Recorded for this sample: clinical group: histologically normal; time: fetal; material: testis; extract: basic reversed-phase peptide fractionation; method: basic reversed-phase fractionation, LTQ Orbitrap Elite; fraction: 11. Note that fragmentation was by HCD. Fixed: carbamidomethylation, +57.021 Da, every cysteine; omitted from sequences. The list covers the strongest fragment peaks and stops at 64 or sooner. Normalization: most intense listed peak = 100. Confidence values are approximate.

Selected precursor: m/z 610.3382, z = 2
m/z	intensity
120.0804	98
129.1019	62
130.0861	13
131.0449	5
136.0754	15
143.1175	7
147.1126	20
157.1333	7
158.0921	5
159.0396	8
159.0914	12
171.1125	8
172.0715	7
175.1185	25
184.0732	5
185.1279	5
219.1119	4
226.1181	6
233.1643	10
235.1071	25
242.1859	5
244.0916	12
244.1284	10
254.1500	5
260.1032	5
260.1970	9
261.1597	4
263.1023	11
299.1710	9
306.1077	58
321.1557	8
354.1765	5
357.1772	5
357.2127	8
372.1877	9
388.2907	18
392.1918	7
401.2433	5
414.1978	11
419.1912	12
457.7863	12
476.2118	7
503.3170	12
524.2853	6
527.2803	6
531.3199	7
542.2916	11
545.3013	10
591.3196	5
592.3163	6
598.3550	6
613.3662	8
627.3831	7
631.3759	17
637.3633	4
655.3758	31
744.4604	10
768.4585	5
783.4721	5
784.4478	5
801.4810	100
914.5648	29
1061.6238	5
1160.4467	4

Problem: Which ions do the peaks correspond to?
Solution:
  147.1126 y1 +K
  260.1970 y2 +I
  388.2907 y3 +K
  503.3170 y4 +D
  631.3759 y5 +Q
  744.4604 y6 +L
  801.4810 y7 +G
  401.2433 y7(2+)
  914.5648 y8 +L
  457.7863 y8(2+)
  1061.6238 y9 +F
  531.3199 y9(2+)
  159.0396 b1 +(carb)-D
  306.1077 b2 +F
  419.1912 b3 +L
  476.2118 b4 +G
  129.1019 y1-H2O
  130.0861 y1-NH3
  242.1859 y2-H2O
  613.3662 y5-H2O
  783.4721 y7-H2O
  784.4478 y7-NH3
  131.0449 a1
  143.1175 int(LG-CO)
  171.1125 int(LG)
  233.1643 int(FL-CO)
  244.0916 int(QD)
  244.1284 int(DK)
  261.1597 int(FL)
  299.1710 int(GLQ)
  357.1772 int(LQD)
  357.2127 int(DKI)
  372.1877 int(QDK)
  414.1978 int(GLQD)
  120.0804 F immonium

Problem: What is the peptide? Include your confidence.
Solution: (carb)-DFLGLQDKIK
ID confidence: confident, 99%

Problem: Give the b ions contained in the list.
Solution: b1, b2, b3 and b4.

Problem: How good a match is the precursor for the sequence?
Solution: The deviation from the calculated m/z of 610.3377 is +0.8 ppm.

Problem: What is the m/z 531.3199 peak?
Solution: Ion: y9(2+). m/z: 531.3199. Corresponds to the last 9 residues (FLGLQDKIK), charge 2+.